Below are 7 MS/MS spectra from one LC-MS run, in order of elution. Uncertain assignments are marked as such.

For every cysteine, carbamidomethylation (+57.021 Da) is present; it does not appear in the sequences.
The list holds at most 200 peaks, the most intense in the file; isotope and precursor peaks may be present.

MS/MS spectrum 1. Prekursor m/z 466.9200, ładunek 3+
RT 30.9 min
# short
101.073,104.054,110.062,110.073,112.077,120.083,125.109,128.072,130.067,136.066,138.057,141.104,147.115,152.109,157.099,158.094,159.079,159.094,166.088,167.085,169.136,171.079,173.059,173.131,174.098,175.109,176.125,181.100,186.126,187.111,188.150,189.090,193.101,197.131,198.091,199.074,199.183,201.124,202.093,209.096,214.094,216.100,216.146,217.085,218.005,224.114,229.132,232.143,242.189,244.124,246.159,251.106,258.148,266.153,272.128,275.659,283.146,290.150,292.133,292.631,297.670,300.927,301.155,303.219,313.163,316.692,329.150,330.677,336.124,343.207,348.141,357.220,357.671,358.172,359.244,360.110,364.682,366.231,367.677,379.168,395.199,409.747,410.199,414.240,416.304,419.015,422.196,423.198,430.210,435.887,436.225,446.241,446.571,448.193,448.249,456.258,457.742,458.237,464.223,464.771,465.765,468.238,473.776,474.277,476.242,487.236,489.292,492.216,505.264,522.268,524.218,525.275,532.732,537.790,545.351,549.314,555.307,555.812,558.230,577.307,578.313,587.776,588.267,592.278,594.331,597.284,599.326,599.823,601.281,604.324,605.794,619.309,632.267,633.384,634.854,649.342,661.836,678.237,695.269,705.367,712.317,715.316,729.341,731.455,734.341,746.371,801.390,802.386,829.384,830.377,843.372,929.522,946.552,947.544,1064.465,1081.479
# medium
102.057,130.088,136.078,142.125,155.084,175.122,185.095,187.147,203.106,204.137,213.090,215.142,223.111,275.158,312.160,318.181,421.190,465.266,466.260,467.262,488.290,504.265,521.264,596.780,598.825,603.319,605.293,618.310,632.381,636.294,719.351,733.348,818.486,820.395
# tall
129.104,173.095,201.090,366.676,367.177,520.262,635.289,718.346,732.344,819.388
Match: TTSYQSVSEIKR
ID confidence: 0.90
Other possibilities: none
Precursor error: +16.5 ppm; Cleavages seen: 11 of 11; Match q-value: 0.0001
Ions assigned:
* 175.12 = y(1)
* 303.22 = y(2)
* 416.30 = y(3)
* 545.35 = y(4)
* 632.38 = y(5)
* 316.69 = y(5)++
* 731.46 = y(6)
* 366.23 = y(6)++
* 818.49 = y(7)
* 409.75 = y(7)++
* 946.55 = y(8)
* 473.78 = y(8)++
* 555.31 = y(9)++
* 598.83 = y(10)++
* 649.34 = y(11)++
* 203.11 = b(2)
* 158.09 = y(1)-NH3
* 357.22 = y(6)-H2O++
* 929.52 = y(8)-NH3
* 464.77 = y(8)-H2O++
* 465.27 = y(8)-NH3++
* 185.10 = b(2)-H2O
* 272.13 = b(3)-H2O
* 175.11 = a(2)
* 101.07 = imm(Q)
* 102.06 = imm(E)
* 136.08 = imm(Y)
* 176.13 = y(1) iso1
* 465.77 = y(8)-NH3++ iso1
* 474.28 = y(8)++ iso1
* 555.81 = y(9)++ iso1
* 599.33 = y(10)++ iso1
* 599.82 = y(10)++ iso2
* 633.38 = y(5) iso1
Probable second peptide in the scan: AEPDVMDR (2+), giving b(2) 201.09, y(2) 290.15, y(3) 421.19, y(4) 520.26, y(5) 635.29, y(6) 732.34

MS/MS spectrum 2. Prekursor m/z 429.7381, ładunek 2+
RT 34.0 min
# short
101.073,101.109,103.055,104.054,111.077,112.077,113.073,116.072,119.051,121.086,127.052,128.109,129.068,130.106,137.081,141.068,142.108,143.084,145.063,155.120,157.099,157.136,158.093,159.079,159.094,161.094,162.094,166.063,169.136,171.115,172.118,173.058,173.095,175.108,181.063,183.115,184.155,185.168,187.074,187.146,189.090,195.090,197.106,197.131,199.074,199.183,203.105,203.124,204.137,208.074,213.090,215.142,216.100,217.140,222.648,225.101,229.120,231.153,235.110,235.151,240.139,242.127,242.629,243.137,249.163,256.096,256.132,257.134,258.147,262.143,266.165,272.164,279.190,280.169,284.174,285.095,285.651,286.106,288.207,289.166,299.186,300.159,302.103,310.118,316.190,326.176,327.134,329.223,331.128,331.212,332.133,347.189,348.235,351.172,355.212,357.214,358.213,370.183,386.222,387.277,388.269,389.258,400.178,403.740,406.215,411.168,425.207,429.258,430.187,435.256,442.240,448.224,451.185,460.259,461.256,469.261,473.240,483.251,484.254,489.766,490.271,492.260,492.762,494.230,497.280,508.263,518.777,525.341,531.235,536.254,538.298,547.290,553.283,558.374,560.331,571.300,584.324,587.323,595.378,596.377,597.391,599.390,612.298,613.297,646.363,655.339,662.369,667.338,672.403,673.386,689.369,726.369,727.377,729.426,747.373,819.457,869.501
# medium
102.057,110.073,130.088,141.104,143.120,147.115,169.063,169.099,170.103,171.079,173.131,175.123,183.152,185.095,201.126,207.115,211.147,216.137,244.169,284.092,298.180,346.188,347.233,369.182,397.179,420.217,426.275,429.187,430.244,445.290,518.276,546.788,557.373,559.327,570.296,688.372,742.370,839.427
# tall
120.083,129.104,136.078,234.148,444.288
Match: EGDLPISK
ID confidence: 0.99
Other possibilities: none
Precursor error: +14.2 ppm; Cleavages seen: 7 of 7; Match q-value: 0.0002
Ions assigned:
* 147.12 = y(1)
* 234.15 = y(2)
* 347.23 = y(3)
* 444.29 = y(4)
* 222.65 = y(4)++
* 557.37 = y(5)
* 279.19 = y(5)++
* 672.40 = y(6)
* 729.43 = y(7)
* 187.07 = b(2)
* 302.10 = b(3)
* 129.10 = y(1)-H2O
* 130.09 = y(1)-NH3
* 216.14 = y(2)-H2O
* 329.22 = y(3)-H2O
* 426.28 = y(4)-H2O
* 169.06 = b(2)-H2O
* 284.09 = b(3)-H2O
* 397.18 = b(4)-H2O
* 494.23 = b(5)-H2O
* 102.06 = a(1)
* 159.08 = a(2)
* 280.17 = int PIS-H2O
* 298.18 = int PIS
* 326.18 = int DLP
* 101.11 = imm(K)
* 130.11 = y(1)-H2O iso1
* 217.14 = y(2)-H2O iso1
* 235.15 = y(2) iso1
* 285.10 = b(3)-H2O iso1
* 299.19 = int PIS iso1
* 348.24 = y(3) iso1
* 445.29 = y(4) iso1
* 558.37 = y(5) iso1
Probable second peptide in the scan: FSTDPSWNAHK (3+), giving b(2) 235.11, y(2) 284.17, y(3) 355.21, b(4) 451.19, y(4) 469.26, y(5) 655.34, y(6) 742.37, y(7) 839.43

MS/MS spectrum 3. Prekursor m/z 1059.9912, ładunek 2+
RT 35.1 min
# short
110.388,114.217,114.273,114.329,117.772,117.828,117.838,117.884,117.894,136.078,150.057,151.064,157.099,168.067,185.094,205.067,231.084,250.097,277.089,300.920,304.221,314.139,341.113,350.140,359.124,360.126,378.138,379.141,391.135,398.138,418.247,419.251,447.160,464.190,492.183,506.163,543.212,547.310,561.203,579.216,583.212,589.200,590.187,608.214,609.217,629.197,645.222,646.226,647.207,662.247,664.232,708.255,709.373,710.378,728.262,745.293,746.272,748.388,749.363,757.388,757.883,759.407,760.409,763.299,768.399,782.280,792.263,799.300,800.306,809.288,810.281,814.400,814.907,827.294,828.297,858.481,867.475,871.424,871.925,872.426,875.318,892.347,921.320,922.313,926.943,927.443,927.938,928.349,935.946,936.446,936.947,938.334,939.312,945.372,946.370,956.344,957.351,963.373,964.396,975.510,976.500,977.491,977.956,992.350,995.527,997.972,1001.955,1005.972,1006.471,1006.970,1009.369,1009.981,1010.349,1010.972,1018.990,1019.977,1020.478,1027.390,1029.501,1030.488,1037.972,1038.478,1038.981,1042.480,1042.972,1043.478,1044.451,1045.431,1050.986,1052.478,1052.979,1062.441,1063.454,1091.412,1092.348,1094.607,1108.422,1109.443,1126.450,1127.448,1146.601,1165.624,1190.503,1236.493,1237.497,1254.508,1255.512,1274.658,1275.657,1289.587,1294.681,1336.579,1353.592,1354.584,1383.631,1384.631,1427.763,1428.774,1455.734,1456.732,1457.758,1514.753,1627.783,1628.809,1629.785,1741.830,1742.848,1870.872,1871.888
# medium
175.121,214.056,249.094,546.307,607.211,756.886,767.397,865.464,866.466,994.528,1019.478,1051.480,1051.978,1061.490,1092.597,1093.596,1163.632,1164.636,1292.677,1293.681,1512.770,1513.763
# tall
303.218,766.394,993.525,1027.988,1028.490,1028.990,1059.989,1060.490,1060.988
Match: TM[Oxidation]ENDGYEAVQVGYQDKR
ID confidence: 0.99
Other possibilities: none
Precursor error: +16.7 ppm; Cleavages seen: 16 of 17; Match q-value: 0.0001
Ions assigned:
* 175.12 = y(1)
* 303.22 = y(2)
* 418.25 = y(3)
* 546.31 = y(4)
* 709.37 = y(5)
* 766.39 = y(6)
* 865.46 = y(7)
* 993.53 = y(8)
* 1092.60 = y(9)
* 1163.63 = y(10)
* 1292.68 = y(11)
* 1455.73 = y(12)
* 1512.77 = y(13)
* 756.89 = y(13)++
* 1627.78 = y(14)
* 814.40 = y(14)++
* 1741.83 = y(15)
* 871.42 = y(15)++
* 1870.87 = y(16)
* 935.95 = y(16)++
* 249.09 = b(2)
* 378.14 = b(3)
* 492.18 = b(4)
* 607.21 = b(5)
* 664.23 = b(6)
* 827.29 = b(7)
* 956.34 = b(8)
* 1027.39 = b(9)
* 1126.45 = b(10)
* 1254.51 = b(11)
* 1353.59 = b(12)
* 748.39 = y(6)-H2O
* 749.36 = y(6)-NH3
* 975.51 = y(8)-H2O
* 976.50 = y(8)-NH3
* 1146.60 = y(10)-NH3
* 1274.66 = y(11)-H2O
* 926.94 = y(16)-H2O++
* 185.09 = b(2)-CH4SO
* 231.08 = b(2)-H2O
* 314.14 = b(3)-CH4SO
* 360.13 = b(3)-H2O
* 543.21 = b(5)-CH4SO
* 589.20 = b(5)-H2O
* 590.19 = b(5)-NH3
* 646.23 = b(6)-H2O
* 647.21 = b(6)-NH3
* 763.30 = b(7)-CH4SO
* 809.29 = b(7)-H2O
* 892.35 = b(8)-CH4SO
* 938.33 = b(8)-H2O
* 939.31 = b(8)-NH3
* 1009.37 = b(9)-H2O
* 1010.35 = b(9)-NH3
* 1236.49 = b(11)-H2O
* 1289.59 = b(12)-CH4SO
* 350.14 = a(3)
* 464.19 = a(4)
* 579.22 = a(5)
* 799.30 = a(7)
* 928.35 = a(8)
* 1027.99 = precursor-CH4SO++
* 1050.99 = precursor-H2O++
* 1051.48 = precursor-NH3++
* 1059.99 = precursor++
* 157.10 = int VG
* 277.09 = int M[Oxidation]E
* 341.11 = int END-H2O
* 359.12 = int END
* 391.14 = int M[Oxidation]EN
* 506.16 = int M[Oxidation]END
* 136.08 = imm(Y)
* 250.10 = b(2) iso1
* 304.22 = y(2) iso1
* 379.14 = b(3) iso1
* 419.25 = y(3) iso1
* 547.31 = y(4) iso1
* 608.21 = b(5) iso1
* 609.22 = b(5) iso2
* 710.38 = y(5) iso1
* 757.39 = y(13)++ iso1
* 767.40 = y(6) iso1
* 768.40 = y(6) iso2
* 800.31 = a(7) iso1
* 814.91 = y(14)++ iso1
* 828.30 = b(7) iso1
* 866.47 = y(7) iso1
* 867.48 = y(7) iso2
* 871.93 = y(15)++ iso1
* 872.43 = y(15)++ iso2
* 927.44 = y(16)-H2O++ iso1
* 927.94 = y(16)-H2O++ iso2
* 936.45 = y(16)++ iso1
* 936.95 = y(16)++ iso2
* 957.35 = b(8) iso1
* 994.53 = y(8) iso1
* 995.53 = y(8) iso2
* 1028.49 = precursor-CH4SO++ iso1
* 1028.99 = precursor-CH4SO++ iso2
* 1051.98 = precursor-NH3++ iso1
* 1052.48 = precursor-NH3++ iso2
* 1052.98 = precursor-NH3++ iso3
* 1060.49 = precursor++ iso1
* 1060.99 = precursor++ iso2
* 1061.49 = precursor++ iso3
* 1093.60 = y(9) iso1
* 1094.61 = y(9) iso2
* 1127.45 = b(10) iso1
* 1164.64 = y(10) iso1
* 1237.50 = b(11)-H2O iso1
* 1255.51 = b(11) iso1
* 1275.66 = y(11)-H2O iso1
* 1293.68 = y(11) iso1
* 1294.68 = y(11) iso2
* 1354.58 = b(12) iso1
* 1456.73 = y(12) iso1
* 1513.76 = y(13) iso1
* 1742.85 = y(15) iso1
* 1871.89 = y(16) iso1

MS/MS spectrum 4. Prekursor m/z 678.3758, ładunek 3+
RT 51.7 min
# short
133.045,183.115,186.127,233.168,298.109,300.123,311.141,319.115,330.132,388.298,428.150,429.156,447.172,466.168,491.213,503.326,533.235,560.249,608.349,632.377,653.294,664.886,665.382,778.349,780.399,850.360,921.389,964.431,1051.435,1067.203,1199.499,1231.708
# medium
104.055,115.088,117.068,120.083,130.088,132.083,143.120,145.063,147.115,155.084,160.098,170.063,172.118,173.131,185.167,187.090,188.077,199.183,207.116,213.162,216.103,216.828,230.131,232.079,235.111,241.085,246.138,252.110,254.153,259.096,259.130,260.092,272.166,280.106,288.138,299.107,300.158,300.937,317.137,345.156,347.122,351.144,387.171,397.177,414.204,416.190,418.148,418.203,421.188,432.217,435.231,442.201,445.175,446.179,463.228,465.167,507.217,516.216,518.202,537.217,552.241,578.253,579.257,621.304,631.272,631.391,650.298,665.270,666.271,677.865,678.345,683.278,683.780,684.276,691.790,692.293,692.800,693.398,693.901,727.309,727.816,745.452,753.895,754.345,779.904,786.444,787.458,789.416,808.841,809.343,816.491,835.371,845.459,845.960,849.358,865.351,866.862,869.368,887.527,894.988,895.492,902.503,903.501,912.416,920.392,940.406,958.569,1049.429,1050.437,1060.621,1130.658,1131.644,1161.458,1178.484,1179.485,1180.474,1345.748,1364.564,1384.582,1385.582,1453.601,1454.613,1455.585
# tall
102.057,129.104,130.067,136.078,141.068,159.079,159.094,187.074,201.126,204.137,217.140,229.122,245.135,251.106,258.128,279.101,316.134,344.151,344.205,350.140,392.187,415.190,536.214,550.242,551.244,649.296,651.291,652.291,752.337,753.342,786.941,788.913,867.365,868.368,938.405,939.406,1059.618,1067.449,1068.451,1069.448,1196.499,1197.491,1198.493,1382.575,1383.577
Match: MLVIACNTATAAALEDIKK
ID confidence: 0.90
Other possibilities: none
Precursor error: +17.6 ppm; Cleavages seen: 15 of 18; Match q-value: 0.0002
Ions assigned:
* 147.12 = y(1)
* 388.30 = y(3)
* 503.33 = y(4)
* 632.38 = y(5)
* 745.45 = y(6)
* 816.49 = y(7)
* 887.53 = y(8)
* 958.57 = y(9)
* 1059.62 = y(10)
* 1130.66 = y(11)
* 1231.71 = y(12)
* 1345.75 = y(13)
* 788.91 = y(15)++
* 845.46 = y(16)++
* 894.99 = y(17)++
* 245.14 = b(2)
* 344.21 = b(3)
* 129.10 = y(1)-H2O
* 130.09 = y(1)-NH3
* 779.90 = y(15)-H2O++
* 217.14 = a(2)
* 102.06 = imm(E)
* 104.06 = imm(M)
* 133.05 = imm(C(cam))
* 246.14 = b(2) iso1
* 780.40 = y(15)-H2O++ iso1
* 789.42 = y(15)++ iso1
* 845.96 = y(16)++ iso1
* 895.49 = y(17)++ iso1
* 1060.62 = y(10) iso1

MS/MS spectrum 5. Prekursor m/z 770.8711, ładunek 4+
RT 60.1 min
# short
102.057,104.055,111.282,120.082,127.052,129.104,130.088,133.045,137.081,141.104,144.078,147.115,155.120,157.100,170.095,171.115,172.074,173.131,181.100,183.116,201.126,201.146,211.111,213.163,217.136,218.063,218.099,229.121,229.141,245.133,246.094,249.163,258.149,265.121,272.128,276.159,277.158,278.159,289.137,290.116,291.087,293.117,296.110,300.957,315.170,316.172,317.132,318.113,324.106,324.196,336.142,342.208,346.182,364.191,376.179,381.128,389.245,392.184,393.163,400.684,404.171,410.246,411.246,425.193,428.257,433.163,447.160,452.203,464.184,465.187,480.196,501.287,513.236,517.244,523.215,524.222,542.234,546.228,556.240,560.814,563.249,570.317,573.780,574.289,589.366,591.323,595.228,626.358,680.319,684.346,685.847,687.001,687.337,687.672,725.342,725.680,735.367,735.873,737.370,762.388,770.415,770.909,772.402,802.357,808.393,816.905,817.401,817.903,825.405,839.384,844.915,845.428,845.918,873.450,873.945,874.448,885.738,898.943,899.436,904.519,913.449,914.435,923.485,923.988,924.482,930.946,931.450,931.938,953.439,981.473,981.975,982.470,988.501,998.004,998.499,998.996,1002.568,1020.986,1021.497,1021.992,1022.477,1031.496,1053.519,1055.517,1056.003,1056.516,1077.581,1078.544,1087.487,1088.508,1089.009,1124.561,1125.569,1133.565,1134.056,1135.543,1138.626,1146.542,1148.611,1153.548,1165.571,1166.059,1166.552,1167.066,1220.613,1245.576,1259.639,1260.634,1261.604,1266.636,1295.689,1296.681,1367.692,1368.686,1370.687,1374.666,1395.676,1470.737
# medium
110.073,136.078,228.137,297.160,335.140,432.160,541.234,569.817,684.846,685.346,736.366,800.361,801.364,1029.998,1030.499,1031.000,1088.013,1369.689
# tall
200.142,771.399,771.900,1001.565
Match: NISLYCGVDPTGDSMHIGHLIPFMM[Oxidation]MK
ID confidence: 0.50
Other possibilities: NISLYCGVDPTGDSMHIGHLIPFMMM[Oxidation]K (0.40); NISLYCGVDPTGDSMHIGHLIPFM[Oxidation]MMK (0.05)
Ions assigned, assuming the first:
* 147.12 = y(1)
* 425.19 = y(3)
* 556.24 = y(4)
* 800.36 = y(6)
* 400.68 = y(6)++
* 913.45 = y(7)
* 1220.61 = y(10)
* 844.92 = y(14)++
* 930.95 = y(16)++
* 981.47 = y(17)++
* 1030.00 = y(18)++
* 687.00 = y(18)+++
* 725.34 = y(19)+++
* 1245.58 = y(22)++
* 228.14 = b(2)
* 315.17 = b(3)
* 428.26 = b(4)
* 591.32 = b(5)
* 1022.48 = b(9)
* 129.10 = y(1)-H2O
* 130.09 = y(1)-NH3
* 736.37 = y(6)-CH4SO
* 573.78 = y(9)-NH3++
* 898.94 = y(16)-CH4SO++
* 998.00 = y(18)-CH4SO++
* 1020.99 = y(18)-H2O++
* 211.11 = b(2)-NH3
* 297.16 = b(3)-H2O
* 410.25 = b(4)-H2O
* 574.29 = b(5)-NH3
* 200.14 = a(2)
* 272.13 = int GVD
* 317.13 = int CGV
* 346.18 = int SLY-H2O
* 364.19 = int SLY
* 381.13 = int YCG
* 432.16 = int CGVD
* 480.20 = int YCGV
* 523.22 = int PFMM[Oxidation]
* 524.22 = int SLYC
* 104.06 = imm(M)
* 110.07 = imm(H)
* 120.08 = imm(F)
* 133.05 = imm(C(cam))
* 136.08 = imm(Y)
* 137.08 = imm(Y) iso1
* 201.15 = a(2) iso1
* 229.14 = b(2) iso1
* 316.17 = b(3) iso1
* 411.25 = b(4)-H2O iso1
* 433.16 = int CGVD iso1
* 687.34 = y(18)+++ iso1
* 687.67 = y(18)+++ iso2
* 725.68 = y(19)+++ iso1
* 737.37 = y(6)-CH4SO iso1
* 801.36 = y(6) iso1
* 931.45 = y(16)++ iso1
* 981.98 = y(17)++ iso1
* 982.47 = y(17)++ iso2
* 998.50 = y(18)-CH4SO++ iso1
* 999.00 = y(18)-CH4SO++ iso2
* 1030.50 = y(18)++ iso1
* 1031.00 = y(18)++ iso2
* 1031.50 = y(18)++ iso3

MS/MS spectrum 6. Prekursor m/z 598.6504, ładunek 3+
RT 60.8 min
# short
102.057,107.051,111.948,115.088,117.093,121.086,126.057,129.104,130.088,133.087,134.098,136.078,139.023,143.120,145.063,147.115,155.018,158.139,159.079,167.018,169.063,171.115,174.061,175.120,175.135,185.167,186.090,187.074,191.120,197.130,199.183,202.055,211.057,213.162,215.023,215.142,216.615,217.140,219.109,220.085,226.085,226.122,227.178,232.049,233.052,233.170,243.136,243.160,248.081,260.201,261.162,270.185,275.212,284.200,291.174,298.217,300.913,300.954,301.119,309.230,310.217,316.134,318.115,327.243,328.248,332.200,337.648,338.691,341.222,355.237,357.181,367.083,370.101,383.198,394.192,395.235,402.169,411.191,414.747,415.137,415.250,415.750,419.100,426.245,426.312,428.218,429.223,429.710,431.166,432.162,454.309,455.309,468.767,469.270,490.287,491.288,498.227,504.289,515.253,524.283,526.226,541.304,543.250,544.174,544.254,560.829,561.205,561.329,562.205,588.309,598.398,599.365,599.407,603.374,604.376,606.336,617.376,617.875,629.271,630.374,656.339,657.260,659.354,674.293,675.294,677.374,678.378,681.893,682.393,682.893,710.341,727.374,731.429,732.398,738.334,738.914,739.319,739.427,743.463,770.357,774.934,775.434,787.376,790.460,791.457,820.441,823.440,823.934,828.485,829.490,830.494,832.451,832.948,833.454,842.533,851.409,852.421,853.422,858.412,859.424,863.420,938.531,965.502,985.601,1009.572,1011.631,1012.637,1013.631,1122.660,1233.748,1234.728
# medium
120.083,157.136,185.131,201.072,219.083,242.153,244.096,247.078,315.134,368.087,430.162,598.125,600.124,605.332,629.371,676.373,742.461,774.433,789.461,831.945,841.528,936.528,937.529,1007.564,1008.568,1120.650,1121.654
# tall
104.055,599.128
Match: MDANEIIAFIANSEKK
ID confidence: 0.99
Other possibilities: none
Precursor error: +14.7 ppm; Cleavages seen: 14 of 15; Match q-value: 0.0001
Ions assigned:
* 147.12 = y(1)
* 275.21 = y(2)
* 491.29 = y(4)
* 605.33 = y(5)
* 676.37 = y(6)
* 338.69 = y(6)++
* 789.46 = y(7)
* 395.24 = y(7)++
* 936.53 = y(8)
* 468.77 = y(8)++
* 1007.56 = y(9)
* 504.29 = y(9)++
* 1120.65 = y(10)
* 560.83 = y(10)++
* 1233.75 = y(11)
* 617.38 = y(11)++
* 681.89 = y(12)++
* 738.91 = y(13)++
* 774.43 = y(14)++
* 831.95 = y(15)++
* 247.08 = b(2)
* 318.12 = b(3)
* 432.16 = b(4)
* 561.21 = b(5)
* 674.29 = b(6)
* 787.38 = b(7)
* 858.41 = b(8)
* 129.10 = y(1)-H2O
* 130.09 = y(1)-NH3
* 588.31 = y(5)-NH3
* 823.44 = y(15)-NH3++
* 415.14 = b(4)-NH3
* 544.17 = b(5)-NH3
* 657.26 = b(6)-NH3
* 770.36 = b(7)-NH3
* 219.08 = a(2)
* 159.08 = int DA-CO
* 186.09 = int AN
* 187.07 = int DA
* 199.18 = int II-CO
* 215.14 = int EI-CO
* 226.09 = int NE-H2O
* 227.18 = int II
* 243.14 = int EI
* 244.10 = int NE
* 261.16 = int FI
* 298.22 = int IIA
* 301.12 = int DAN
* 315.13 = int ANE
* 332.20 = int IAF
* 357.18 = int NEI
* 402.17 = int ANSE
* 428.22 = int ANEI
* 430.16 = int DANE
* 102.06 = imm(E)
* 104.06 = imm(M)
* 120.08 = imm(F)
* 121.09 = imm(F) iso1
* 220.09 = a(2) iso1
* 248.08 = b(2) iso1
* 316.13 = int ANE iso1
* 429.22 = int ANEI iso1
* 431.17 = int DANE iso1
* 469.27 = y(8)++ iso1
* 561.33 = y(10)++ iso1
* 562.21 = b(5) iso1
* 606.34 = y(5) iso1
* 617.88 = y(11)++ iso1
* 675.29 = b(6) iso1
* 677.37 = y(6) iso1
* 678.38 = y(6) iso2
* 682.39 = y(12)++ iso1
* 682.89 = y(12)++ iso2
* 774.93 = y(14)++ iso1
* 775.43 = y(14)++ iso2
* 790.46 = y(7) iso1
* 791.46 = y(7) iso2
* 823.93 = y(15)-NH3++ iso1
* 832.45 = y(15)++ iso1
* 832.95 = y(15)++ iso2
* 833.45 = y(15)++ iso3
* 937.53 = y(8) iso1
* 938.53 = y(8) iso2
* 1008.57 = y(9) iso1
* 1009.57 = y(9) iso2
* 1121.65 = y(10) iso1
* 1122.66 = y(10) iso2
Probable second peptide in the scan: AIGLVLPSLQGK (2+), giving b(2) 185.13, b(3) 242.15, b(4) 355.24, b(5) 454.31, y(6) 629.37, y(8) 841.53, y(10) 1011.63

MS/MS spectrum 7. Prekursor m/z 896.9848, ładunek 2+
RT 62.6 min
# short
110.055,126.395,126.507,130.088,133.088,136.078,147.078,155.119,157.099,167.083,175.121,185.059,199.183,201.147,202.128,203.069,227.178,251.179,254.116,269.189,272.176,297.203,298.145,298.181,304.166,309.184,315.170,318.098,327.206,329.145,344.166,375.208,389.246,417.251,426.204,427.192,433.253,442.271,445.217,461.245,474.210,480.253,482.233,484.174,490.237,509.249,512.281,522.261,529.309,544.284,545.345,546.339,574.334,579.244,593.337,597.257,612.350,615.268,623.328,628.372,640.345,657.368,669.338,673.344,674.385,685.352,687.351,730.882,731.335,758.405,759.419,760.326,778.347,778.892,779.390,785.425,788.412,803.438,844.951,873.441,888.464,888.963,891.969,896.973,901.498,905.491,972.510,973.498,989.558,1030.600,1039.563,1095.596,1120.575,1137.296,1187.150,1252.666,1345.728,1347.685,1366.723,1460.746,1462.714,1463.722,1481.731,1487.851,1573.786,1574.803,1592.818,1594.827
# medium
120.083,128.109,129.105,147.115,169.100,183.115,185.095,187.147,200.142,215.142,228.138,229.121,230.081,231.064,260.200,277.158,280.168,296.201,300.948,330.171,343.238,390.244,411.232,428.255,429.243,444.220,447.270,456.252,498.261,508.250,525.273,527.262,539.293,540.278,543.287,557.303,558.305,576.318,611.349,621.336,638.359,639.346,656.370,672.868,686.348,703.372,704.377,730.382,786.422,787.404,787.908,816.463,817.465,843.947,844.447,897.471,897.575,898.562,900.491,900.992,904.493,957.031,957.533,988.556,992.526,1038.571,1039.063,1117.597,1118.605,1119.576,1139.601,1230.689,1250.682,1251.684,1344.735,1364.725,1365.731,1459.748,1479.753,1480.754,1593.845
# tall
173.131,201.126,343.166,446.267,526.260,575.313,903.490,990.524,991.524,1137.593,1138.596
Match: VTLDNLFSSLQEGELK
ID confidence: 0.99
Other possibilities: none
Precursor error: +16.5 ppm; Cleavages seen: 14 of 15; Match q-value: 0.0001
Ions assigned:
* 147.12 = y(1)
* 260.20 = y(2)
* 389.25 = y(3)
* 446.27 = y(4)
* 575.31 = y(5)
* 703.37 = y(6)
* 816.46 = y(7)
* 903.49 = y(8)
* 990.52 = y(9)
* 1137.59 = y(10)
* 1250.68 = y(11)
* 1364.73 = y(12)
* 1479.75 = y(13)
* 201.13 = b(2)
* 429.24 = b(4)
* 543.29 = b(5)
* 656.37 = b(6)
* 803.44 = b(7)
* 1347.69 = b(12)
* 129.11 = y(1)-H2O
* 130.09 = y(1)-NH3
* 428.26 = y(4)-H2O
* 557.30 = y(5)-H2O
* 686.35 = y(6)-NH3
* 972.51 = y(9)-H2O
* 973.50 = y(9)-NH3
* 1119.58 = y(10)-H2O
* 1462.71 = y(13)-NH3
* 183.12 = b(2)-H2O
* 296.20 = b(3)-H2O
* 411.23 = b(4)-H2O
* 525.27 = b(5)-H2O
* 526.26 = b(5)-NH3
* 638.36 = b(6)-H2O
* 639.35 = b(6)-NH3
* 785.43 = b(7)-H2O
* 873.44 = b(8)-NH3
* 173.13 = a(2)
* 628.37 = a(6)
* 888.46 = precursor-NH3++
* 187.15 = int TL-CO
* 200.14 = int NL-CO
* 215.14 = int TL
* 228.14 = int NL
* 229.12 = int LD
* 230.08 = int DN
* 330.17 = int TLD
* 343.17 = int LDN
* 375.21 = int NLF
* 456.25 = int LDNL
* 490.24 = int DNLF
* 120.08 = imm(F)
* 202.13 = b(2) iso1
* 297.20 = b(3)-H2O iso1
* 344.17 = int LDN iso1
* 447.27 = y(4) iso1
* 527.26 = b(5)-NH3 iso1
* 558.31 = y(5)-H2O iso1
* 576.32 = y(5) iso1
* 640.35 = b(6)-NH3 iso1
* 657.37 = b(6) iso1
* 687.35 = y(6)-NH3 iso1
* 704.38 = y(6) iso1
* 817.47 = y(7) iso1
* 888.96 = precursor-NH3++ iso1
* 904.49 = y(8) iso1
* 905.49 = y(8) iso2
* 991.52 = y(9) iso1
* 992.53 = y(9) iso2
* 1120.58 = y(10)-H2O iso1
* 1138.60 = y(10) iso1
* 1139.60 = y(10) iso2
* 1251.68 = y(11) iso1
* 1365.73 = y(12) iso1
* 1366.72 = y(12) iso2
* 1463.72 = y(13)-NH3 iso1
* 1480.75 = y(13) iso1

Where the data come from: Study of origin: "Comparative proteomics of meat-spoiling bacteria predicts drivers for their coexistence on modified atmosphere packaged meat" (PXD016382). Enzyme used for proteolysis: trypsin. For these measurements the instrument was Q Exactive HF-X and fragmentation was done by HCD.